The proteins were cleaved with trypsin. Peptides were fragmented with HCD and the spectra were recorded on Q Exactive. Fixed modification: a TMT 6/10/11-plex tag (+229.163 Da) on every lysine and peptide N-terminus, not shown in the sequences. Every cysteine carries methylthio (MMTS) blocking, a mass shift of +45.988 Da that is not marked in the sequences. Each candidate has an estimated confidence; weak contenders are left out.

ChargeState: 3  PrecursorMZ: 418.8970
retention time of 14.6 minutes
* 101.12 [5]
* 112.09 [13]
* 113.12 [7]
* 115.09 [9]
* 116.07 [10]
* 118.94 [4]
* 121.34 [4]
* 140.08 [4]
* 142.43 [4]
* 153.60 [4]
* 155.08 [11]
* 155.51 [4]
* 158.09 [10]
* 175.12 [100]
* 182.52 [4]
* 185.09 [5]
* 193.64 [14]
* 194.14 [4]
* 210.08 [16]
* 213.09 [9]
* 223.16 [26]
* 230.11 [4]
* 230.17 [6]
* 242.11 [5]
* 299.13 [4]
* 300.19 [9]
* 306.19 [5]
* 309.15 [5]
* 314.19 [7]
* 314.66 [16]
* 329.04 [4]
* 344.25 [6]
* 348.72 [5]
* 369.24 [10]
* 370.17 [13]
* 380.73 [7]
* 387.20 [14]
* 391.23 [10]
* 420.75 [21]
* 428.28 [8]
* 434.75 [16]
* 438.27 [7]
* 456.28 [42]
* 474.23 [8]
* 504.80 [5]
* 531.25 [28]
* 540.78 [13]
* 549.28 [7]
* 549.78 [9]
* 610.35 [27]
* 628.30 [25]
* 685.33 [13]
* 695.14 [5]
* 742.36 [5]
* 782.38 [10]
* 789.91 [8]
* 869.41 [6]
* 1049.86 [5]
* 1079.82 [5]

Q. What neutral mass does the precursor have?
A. 1253.669 Da. Working: subtract the proton mass 1.00728 from the m/z, then multiply by 3.

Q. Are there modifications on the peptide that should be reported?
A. Negative.

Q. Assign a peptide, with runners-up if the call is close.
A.
1. RSPGPGSPDR (confidence 99%)

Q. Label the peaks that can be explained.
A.
y(1)+: 175.12
y(3)+: 387.20
y(4)+: 474.23
y(5)+: 531.25
y(6)+: 628.30
y(6)++: 314.66
y(7)+: 685.33
y(8)+: 782.38
y(9)+: 869.41
b(1)++: 193.64
b(4)++: 314.19
b(6)++: 391.23
b(7)++: 434.75
b(9)++: 540.78
y(1)-NH3+: 158.09
y(3)-NH3+: 370.17
b(2)-NH3+: 456.28
b(4)-NH3+: 610.35
int. PG: 155.08
int. SP: 185.09
int. PD: 213.09
int. SPG: 242.11
int. GPGS: 299.13
int. PGPG: 309.15
R-NH3 immonium: 112.09
whole tag: 230.17